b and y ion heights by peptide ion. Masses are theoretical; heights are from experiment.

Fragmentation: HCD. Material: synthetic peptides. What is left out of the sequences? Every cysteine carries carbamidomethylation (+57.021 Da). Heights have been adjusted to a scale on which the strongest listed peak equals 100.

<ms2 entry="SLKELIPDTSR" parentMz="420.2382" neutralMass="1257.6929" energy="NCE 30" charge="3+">
<m_z>175.119 201.123 262.151 288.143 329.218 363.199 458.261 478.226 571.345 575.278 586.338 684.429</m_z>
<relInt>11 5 3 58 7 46 17 43 47 100 1 7</relInt>
<assignment>"y1" "b2" "y2" "y5^2+" "b3" "y3" "b4" "y4" "b5" "y5" "y10^2+" "b6"</assignment>
</ms2>

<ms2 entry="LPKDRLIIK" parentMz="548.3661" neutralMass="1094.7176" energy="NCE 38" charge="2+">
<m_z>147.113 211.144 260.197 305.687 339.239 362.229 373.281 379.250 418.771 443.298 454.266 475.313 486.365 491.824 610.367 642.466 723.451 757.493 836.535 885.588 949.619 982.641</m_z>
<relInt>56 7 27 8 1 40 2 1 34 9 2 3 3 100 21 17 67 43 60 64 10 56</relInt>
<assignment>"y1" "b2" "y2" "b5^2+" "b3" "b6^2+" "y3" "y6^2+" "b7^2+" "y7^2+" "b4" "b8^2+" "y4" "y8^2+" "b5" "y5" "b6" "y6" "b7" "y7" "b8" "y8"</assignment>
</ms2>

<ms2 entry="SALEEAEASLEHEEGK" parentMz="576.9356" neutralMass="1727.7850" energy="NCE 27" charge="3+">
<m_z>147.113 159.076 204.134 272.160 333.177 464.722 500.241 564.762 599.278 600.281 601.283 664.802 728.321 729.323 730.325 785.865 841.405 928.437 999.474</m_z>
<relInt>28 49 14 25 8 9 19 21 13 56 7 90 16 100 17 85 15 24 21</relInt>
<assignment>"y1" "b2" "y2" "b3" "y3" "y8^2+" "y9^2+" "y10^2+" "y5" "y11^2+" "b6" "y12^2+" "y6" "y13^2+" "b7" "y14^2+" "y7" "y8" "y9"</assignment>
</ms2>

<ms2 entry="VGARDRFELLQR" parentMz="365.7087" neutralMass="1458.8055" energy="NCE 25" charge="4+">
<m_z>175.119 303.178 311.163 328.185 416.262 429.239 435.246 454.253 466.241 481.283 522.783 529.346 538.796 579.325 658.388 805.457</m_z>
<relInt>3 6 1 1 3 1 3 100 10 1 7 1 1 1 1 1</relInt>
<assignment>"y1" "y2" "b8^3+" "b6^2+" "y3" "b11^3+" "y10^3+" "y11^3+" "b8^2+" "y7^2+" "b9^2+" "y4" "y8^2+" "b10^2+" "y5" "y6"</assignment>
</ms2>

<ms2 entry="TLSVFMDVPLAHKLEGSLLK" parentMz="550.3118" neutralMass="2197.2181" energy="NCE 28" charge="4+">
<m_z>147.113 187.144 215.139 260.197 302.171 401.239 435.934 468.957 512.811 517.334 548.330 550.980 600.003 604.872 633.025 646.377 653.398 662.036 702.932 759.461 760.446 794.375 825.966 887.556 899.500 1024.615 1095.652 1305.789</m_z>
<relInt>2 63 24 2 2 3 37 6 3 2 11 4 21 8 2 3 100 4 12 3 36 11 23 2 40 2 1 1</relInt>
<assignment>"y1" "y3^2+" "b2" "y2" "b3" "b4" "y12^3+" "y13^3+" "y9^2+" "y5" "y10^2+" "y15^3+" "y16^3+" "y11^2+" "y17^3+" "y6" "y12^2+" "y18^3+" "y13^2+" "y7" "y14^2+" "b7" "y15^2+" "y8" "y16^2+" "y9" "y10" "y12"</assignment>
</ms2>

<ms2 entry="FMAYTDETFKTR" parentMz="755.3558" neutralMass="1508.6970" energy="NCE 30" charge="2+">
<m_z>175.119 276.167 279.116 350.153 499.251 551.330 580.783 616.301 652.378 681.822 781.420 896.447 997.495 1160.558 1231.595 1362.636</m_z>
<relInt>5 5 77 56 12 4 27 47 16 24 28 48 100 52 96 4</relInt>
<assignment>"y1" "y2" "b2" "b3" "y8^2+" "y4" "y9^2+" "y10^2+" "y5" "y11^2+" "y6" "y7" "y8" "y9" "y10" "y11"</assignment>
</ms2>